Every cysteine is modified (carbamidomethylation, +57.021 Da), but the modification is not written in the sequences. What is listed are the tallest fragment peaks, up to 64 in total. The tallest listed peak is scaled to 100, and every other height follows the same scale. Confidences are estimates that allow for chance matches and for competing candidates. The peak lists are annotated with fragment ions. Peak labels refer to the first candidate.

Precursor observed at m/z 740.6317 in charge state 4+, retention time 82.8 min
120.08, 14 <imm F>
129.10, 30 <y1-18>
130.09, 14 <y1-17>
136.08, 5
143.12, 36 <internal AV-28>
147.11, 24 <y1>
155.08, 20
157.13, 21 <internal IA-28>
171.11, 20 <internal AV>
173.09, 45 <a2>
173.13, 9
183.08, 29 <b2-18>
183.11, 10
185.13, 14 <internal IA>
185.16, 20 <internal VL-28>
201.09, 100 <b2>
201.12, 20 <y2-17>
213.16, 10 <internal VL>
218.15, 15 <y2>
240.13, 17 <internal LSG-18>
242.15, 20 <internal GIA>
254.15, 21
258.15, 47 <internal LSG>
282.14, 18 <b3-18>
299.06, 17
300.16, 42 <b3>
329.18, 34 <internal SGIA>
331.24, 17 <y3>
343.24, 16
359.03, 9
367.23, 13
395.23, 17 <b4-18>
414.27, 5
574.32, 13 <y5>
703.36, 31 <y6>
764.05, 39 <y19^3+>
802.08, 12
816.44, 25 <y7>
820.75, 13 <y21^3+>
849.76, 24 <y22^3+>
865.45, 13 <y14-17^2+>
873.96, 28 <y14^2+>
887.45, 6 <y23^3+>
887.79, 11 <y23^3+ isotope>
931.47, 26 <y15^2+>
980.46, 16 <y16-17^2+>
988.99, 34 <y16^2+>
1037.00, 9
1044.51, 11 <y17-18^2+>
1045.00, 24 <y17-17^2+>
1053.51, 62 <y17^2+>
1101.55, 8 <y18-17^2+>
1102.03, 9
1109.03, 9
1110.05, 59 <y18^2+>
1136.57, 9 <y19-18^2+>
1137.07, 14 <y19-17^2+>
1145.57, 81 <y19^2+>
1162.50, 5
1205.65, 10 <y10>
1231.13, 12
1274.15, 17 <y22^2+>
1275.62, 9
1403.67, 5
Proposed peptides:
1) EAVLSGIALEDDQREQFNKIEQDLAK, near certain, 99%
Modifications: none | Chemical formula: C127H207N35O46 | Precursor error: +1.4 ppm | Share of listed intensity explained: 86% | Backbone bonds with an ion: 17 of 25 | From protein: oligopeptidase A (LOC101254150, A0A3Q7FYP5) | Position in protein: 248-273 | Organism: Solanum lycopersicum | Stretches of unproven order: E1-A2, G6-I7, Q13-Q16, F17-K19, Q22-D23

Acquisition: The sample was taken from Solanum lycopersicum. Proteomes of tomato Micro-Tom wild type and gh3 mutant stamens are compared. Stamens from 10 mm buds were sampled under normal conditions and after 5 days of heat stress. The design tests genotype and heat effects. Recorded for this sample: strain: Micro-Tom; material: stamens from 10 mm floral buds. The digesting enzyme was trypsin. The instrument was Q Exactive.